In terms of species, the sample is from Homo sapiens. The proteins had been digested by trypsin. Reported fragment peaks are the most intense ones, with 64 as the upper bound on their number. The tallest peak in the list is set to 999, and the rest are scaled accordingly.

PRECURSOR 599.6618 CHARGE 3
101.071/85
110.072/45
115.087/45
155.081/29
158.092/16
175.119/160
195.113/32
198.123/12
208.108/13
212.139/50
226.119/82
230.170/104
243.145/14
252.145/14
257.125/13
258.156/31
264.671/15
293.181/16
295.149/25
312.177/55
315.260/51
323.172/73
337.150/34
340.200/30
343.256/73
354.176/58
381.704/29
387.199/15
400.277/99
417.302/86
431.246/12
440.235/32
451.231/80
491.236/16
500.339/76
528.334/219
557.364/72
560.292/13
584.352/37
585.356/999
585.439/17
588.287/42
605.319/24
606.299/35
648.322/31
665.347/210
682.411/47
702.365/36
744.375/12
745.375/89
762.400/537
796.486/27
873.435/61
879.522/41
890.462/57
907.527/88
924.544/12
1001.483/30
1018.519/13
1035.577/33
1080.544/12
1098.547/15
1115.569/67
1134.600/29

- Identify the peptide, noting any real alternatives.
  (tmt)-LGQGPPQQPPQQHR
Probability: 99%

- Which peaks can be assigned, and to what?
  imm. Q at 101.07 | imm. H at 110.07 | int(GP) at 155.08 | y1-NH3+ at 158.09 | y1+ at 175.12 | int(PP) at 195.11 | int(PQ-CO) at 198.12 | int(PQ) at 226.12 | intact tag at 230.17 | int(QQ) at 257.13 | y2-NH3+ at 295.15 | y2+ at 312.18 | a1+ at 315.26 | int(PPQ) at 323.17 | b1+ at 343.26 | int(PQQ) at 354.18 | y6++ at 381.70 | b2+ at 400.28 | y3+ at 440.24 | int(PPQQ) at 451.23 | int(PQQH) at 491.24 | a3+ at 500.34 | b3+ at 528.33 | a4+ at 557.36 | b4+ at 585.36 | int(PPQQH) at 588.29 | y5-NH3+ at 648.32 | y5+ at 665.35 | b5+ at 682.41 | y6-NH3+ at 745.38 | y6+ at 762.40 | y7-NH3+ at 873.44 | a7+ at 879.52 | y7+ at 890.46 | b7+ at 907.53 | y8-NH3+ at 1001.48 | y8+ at 1018.52 | b8+ at 1035.58 | y9-NH3+ at 1098.55 | y9+ at 1115.57

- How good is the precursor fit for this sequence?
  The calculated m/z comes out at 599.6621, for an error of -0.5 ppm.

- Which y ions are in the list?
  y1, y2, y3, y5, y6, y7, y8 and y9.

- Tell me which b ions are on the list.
  b1, b2, b3, b4, b5, b7 and b8.

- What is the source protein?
  BMP-2-inducible protein kinase (BMP2K, Q9NSY1), residues 423 to 436.